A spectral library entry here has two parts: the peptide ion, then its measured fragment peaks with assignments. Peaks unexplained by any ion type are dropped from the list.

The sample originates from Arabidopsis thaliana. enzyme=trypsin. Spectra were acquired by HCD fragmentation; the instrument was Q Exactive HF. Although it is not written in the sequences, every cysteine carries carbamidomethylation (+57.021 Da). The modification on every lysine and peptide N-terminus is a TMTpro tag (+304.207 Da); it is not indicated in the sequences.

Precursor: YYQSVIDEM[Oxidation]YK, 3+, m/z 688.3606
101.072 11 [Imm-Q] / 102.056 8 [Imm-E] / 104.053 10 [Imm-M] /
136.076 51 [Imm-Y] / 159.113 7 [internal-SV-CO] / 187.108 5 [internal-SV] /
201.124 7 [internal-ID-CO] / 229.119 10 [internal-ID] / 245.077 11 [internal-DE] /
305.214 26 [cleaved tag] / 358.162 6 [internal-IDE] / 374.102 7 [internal-DEM[Oxidation]-H2O] /
392.112 7 [internal-DEM[Oxidation]] / 440.283 11 [a1] / 451.320 100 [y1] /
468.278 67 [b1] / 603.347 6 [a2] / 614.384 59 [y2] /
631.342 52 [b2] / 697.421 16 [y3-CH4SO] / 731.404 6 [a3] /
759.400 37 [b3] / 761.417 8 [y3] / 818.437 9 [a4] /
826.465 7 [y4-CH4SO] / 828.421 55 [b4-H2O] / 846.431 53 [b4] /
917.506 9 [a5] / 927.490 12 [b5-H2O] / 941.489 15 [y5-CH4SO] /
945.500 23 [b5] / 1005.488 6 [y5] / 1054.574 6 [y6-CH4SO]
Reliability: very high, 99%

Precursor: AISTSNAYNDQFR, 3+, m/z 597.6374
101.072 21 [Imm-Q] / 136.076 55 [Imm-Y] / 158.093 20 [y1-NH3] /
175.119 45 [y1] / 202.083 11 [internal-SN] / 230.078 12 [internal-ND] /
305.161 9 [y2-NH3] / 305.215 36 [cleaved tag] / 322.188 10 [y2] /
348.257 12 [a1] / 376.252 100 [b1] / 450.246 41 [y3] /
489.336 69 [b2] / 558.359 34 [b3-H2O] / 565.274 17 [y4] /
576.370 37 [b3] / 659.405 17 [b4-H2O] / 662.290 12 [y5-NH3] /
677.416 12 [b4] / 679.316 49 [y5] / 746.436 16 [b5-H2O] /
764.455 10 [b5] / 842.379 40 [y6] / 913.416 15 [y7]
Reliability: very high, 99%

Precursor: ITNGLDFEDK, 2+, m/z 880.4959
120.081 5 [Imm-F] / 273.119 5 [internal-TNG] / 305.214 69 [cleaved tag] /
390.303 60 [a1] / 418.298 100 [b1] / 451.320 99 [y1] /
519.347 22 [b2] / 566.347 37 [y2] / 605.391 5 [a3] /
615.375 4 [b3-H2O] / 633.389 25 [b3] / 690.411 24 [b4] /
695.389 21 [y3] / 775.498 11 [a5] / 803.493 19 [b5] /
842.457 53 [y4] / 871.978 9 [prec-NH3(2+)] / 901.493 6 [b6-NH3] /
918.521 60 [b6] / 957.484 26 [y5] / 1037.601 5 [a7] /
1065.588 12 [b7] / 1070.574 6 [y6] / 1127.589 17 [y7] /
1194.633 14 [b8] / 1241.632 11 [y8] / 1309.657 26 [b9] /
1342.680 22 [y9]
Reliability: high, 90%